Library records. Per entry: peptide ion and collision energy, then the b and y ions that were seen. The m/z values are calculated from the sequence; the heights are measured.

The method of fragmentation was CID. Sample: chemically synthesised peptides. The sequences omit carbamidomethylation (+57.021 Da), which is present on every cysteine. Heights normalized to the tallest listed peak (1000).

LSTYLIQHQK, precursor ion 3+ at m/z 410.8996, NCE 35
- 138.089 5 <y2^2>
- 147.113 18 <y1>
- 201.123 103 <b2>
- 206.619 1 <y3^2>
- 270.648 5 <y4^2>
- 275.171 25 <y2>
- 302.171 3 <b3>
- 327.190 14 <y5^2>
- 412.230 1 <y3>
- 465.234 105 <b4>
- 465.264 105 <y7^2>
- 540.289 28 <y4>
- 542.793 31 <b9^2>
- 559.304 1000 <y9^2>
- 578.318 37 <b5>
- 653.373 30 <y5>
- 691.403 3 <b6>
- 766.457 14 <y6>
- 819.461 1 <b7>
- 929.520 1 <y7>

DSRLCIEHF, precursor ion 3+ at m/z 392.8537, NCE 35
- 152.076 1 <y2^2>
- 166.086 211 <y1>
- 180.087 182 <b3^2>
- 203.066 84 <b2>
- 216.598 9 <y3^2>
- 236.629 82 <b4^2>
- 273.140 149 <y4^2>
- 303.145 462 <y2>
- 316.645 622 <b5^2>
- 353.155 161 <y5^2>
- 359.167 383 <b3>
- 373.187 207 <b6^2>
- 409.697 143 <y6^2>
- 432.188 592 <y3>
- 437.708 27 <b7^2>
- 472.251 179 <b4>
- 487.747 705 <y7^2>
- 506.237 295 <b8^2>
- 531.263 312 <y8^2>
- 545.272 1000 <y4>
- 632.282 166 <b5>
- 705.302 129 <y5>
- 745.366 5 <b6>
- 818.387 21 <y6>
- 874.409 6 <b7>

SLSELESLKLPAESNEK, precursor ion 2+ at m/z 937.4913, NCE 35
- 276.155 6 <y2>
- 288.155 4 <b3>
- 390.198 15 <y3>
- 417.198 17 <b4>
- 444.227 1 <y8^2>
- 477.230 130 <y4>
- 494.271 26 <b9^2>
- 508.275 6 <y9^2>
- 530.282 19 <b5>
- 599.340 38 <b11^2>
- 606.273 54 <y5>
- 608.333 10 <y11^2>
- 659.325 36 <b6>
- 672.854 22 <y12^2>
- 677.310 42 <y6>
- 699.380 2 <b13^2>
- 729.396 79 <y13^2>
- 746.357 39 <b7>
- 774.363 1000 <y7>
- 793.917 49 <y14^2>
- 799.917 1 <b15^2>
- 837.433 188 <y15^2>
- 859.441 69 <b8>
- 864.439 37 <b16^2>
- 887.447 594 <y8>
- 893.975 15 <y16^2>
- 987.536 49 <b9>
- 1015.542 429 <y9>
- 1100.620 586 <b10>
- 1128.626 140 <y10>
- 1197.672 42 <b11>
- 1215.658 311 <y11>
- 1268.710 39 <b12>
- 1344.701 145 <y12>
- 1397.752 93 <b13>
- 1457.785 40 <y13>
- 1484.784 17 <b14>
- 1586.827 7 <y14>
- 1598.827 23 <b15>
- 1673.859 11 <y15>
- 1727.870 36 <b16>

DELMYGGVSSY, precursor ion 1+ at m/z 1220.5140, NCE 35
- 356.145 20 <y3>
- 358.161 22 <b3>
- 455.214 6 <y4>
- 489.201 29 <b4>
- 512.235 13 <y5>
- 569.257 117 <y6>
- 652.265 74 <b5>
- 709.286 51 <b6>
- 732.320 281 <y7>
- 766.308 125 <b7>
- 863.360 120 <y8>
- 865.376 1000 <b8>
- 952.408 314 <b9>
- 976.444 99 <y9>
- 1039.440 323 <b10>
- 1105.487 4 <y10>

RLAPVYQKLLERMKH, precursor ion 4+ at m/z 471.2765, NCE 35
- 139.076 1 <y3^3>
- 156.077 627 <y1>
- 171.118 7 <b3^2>
- 191.109 3 <y4^3>
- 208.110 1 <y3^2>
- 219.645 92 <b4^2>
- 234.123 4 <y5^3>
- 269.179 17 <b5^2>
- 270.192 30 <b2>
- 271.818 7 <y6^3>
- 284.172 16 <y2>
- 286.160 50 <y4^2>
- 309.513 5 <y7^3>
- 341.230 557 <b3>
- 350.682 45 <y5^2>
- 350.711 45 <b6^2>
- 352.211 27 <y8^3>
- 357.222 12 <b9^3>
- 394.917 23 <b10^3>
- 407.224 69 <y6^2>
- 414.740 57 <b7^2>
- 415.212 35 <y3>
- 437.931 98 <b11^3>
- 438.282 98 <b4>
- 449.252 289 <y10^3>
- 463.766 224 <y7^2>
- 478.787 13 <b8^2>
- 482.275 11 <y11^3>
- 489.965 45 <b12^3>
- 514.626 135 <y12^3>
- 527.813 517 <y8^2>
- 533.645 41 <b13^3>
- 535.329 234 <b9^2>
- 537.351 1000 <b5>
- 538.305 348 <y13^3>
- 571.313 276 <y4>
- 575.999 23 <y14^3>
- 591.842 341 <y9^2>
- 591.872 341 <b10^2>
- 656.393 133 <b11^2>
- 673.374 604 <y10^2>
- 700.356 302 <y5>
- 700.414 302 <b6>
- 722.908 54 <y11^2>
- 734.443 34 <b12^2>
- 771.435 363 <y12^2>
- 799.964 49 <b13^2>
- 806.953 26 <y13^2>
- 813.440 46 <y6>
- 828.473 246 <b7>
- 863.495 3 <y14^2>
- 926.524 32 <y7>
- 956.568 46 <b8>
- 1054.619 5 <y8>
- 1069.652 1 <b9>
- 1182.678 1 <y9>
- 1182.736 1 <b10>

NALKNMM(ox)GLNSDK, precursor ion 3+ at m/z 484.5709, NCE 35
- 147.113 2 <y1>
- 175.090 22 <y3^2>
- 186.087 76 <b2>
- 214.137 3 <b4^2>
- 232.111 1 <y4^2>
- 262.140 8 <y2>
- 271.158 6 <b5^2>
- 299.171 41 <b3>
- 317.164 6 <y6^2>
- 349.172 5 <y3>
- 390.681 37 <y7^2>
- 410.196 29 <b7^2>
- 438.707 9 <b8^2>
- 456.202 37 <y8^2>
- 463.215 65 <y4>
- 495.249 4 <b9^2>
- 513.223 14 <y9^2>
- 541.309 11 <b5>
- 576.299 15 <y5>
- 577.271 228 <y10^2>
- 633.813 1000 <y11^2>
- 653.300 11 <b12^2>
- 669.331 69 <y12^2>
- 672.350 7 <b6>
- 780.356 6 <y7>
- 819.385 3 <b7>
- 876.407 1 <b8>
- 911.396 1 <y8>
- 989.491 1 <b9>
- 1025.439 2 <y9>
- 1190.566 1 <b11>

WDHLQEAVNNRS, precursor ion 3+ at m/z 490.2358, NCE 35
- 220.090 4 <b3^2>
- 245.622 102 <y4^2>
- 262.151 45 <y2>
- 276.632 7 <b4^2>
- 295.156 205 <y5^2>
- 302.114 13 <b2>
- 330.675 72 <y6^2>
- 340.661 86 <b5^2>
- 376.194 250 <y3>
- 395.196 49 <y7^2>
- 405.182 190 <b6^2>
- 439.172 86 <b3>
- 440.701 1000 <b7^2>
- 459.225 43 <y8^2>
- 490.235 5 <b8^2>
- 490.237 5 <y4>
- 515.767 18 <y9^2>
- 547.257 74 <b9^2>
- 552.257 38 <b4>
- 584.297 26 <y10^2>
- 589.305 753 <y5>
- 604.278 18 <b10^2>
- 641.810 101 <y11^2>
- 660.342 146 <y6>
- 680.315 144 <b5>
- 682.329 116 <b11^2>
- 789.385 74 <y7>
- 809.358 118 <b6>
- 880.395 304 <b7>
- 917.444 1 <y8>
- 979.463 37 <b8>

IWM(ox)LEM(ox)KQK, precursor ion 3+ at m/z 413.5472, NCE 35
- 147.113 5 <y1>
- 202.137 1 <y3^2>
- 275.171 3 <y2>
- 275.655 40 <y4^2>
- 300.171 53 <b2>
- 340.176 5 <y5^2>
- 396.718 32 <y6^2>
- 403.266 4 <y3>
- 447.206 7 <b3>
- 470.236 397 <y7^2>
- 482.735 2 <b7^2>
- 546.764 8 <b8^2>
- 550.302 8 <y4>
- 560.290 7 <b4>
- 563.275 1000 <y8^2>
- 679.344 3 <y5>
- 689.333 8 <b5>
- 792.428 4 <y6>
- 836.368 1 <b6>
- 939.464 1 <y7>
- 964.463 1 <b7>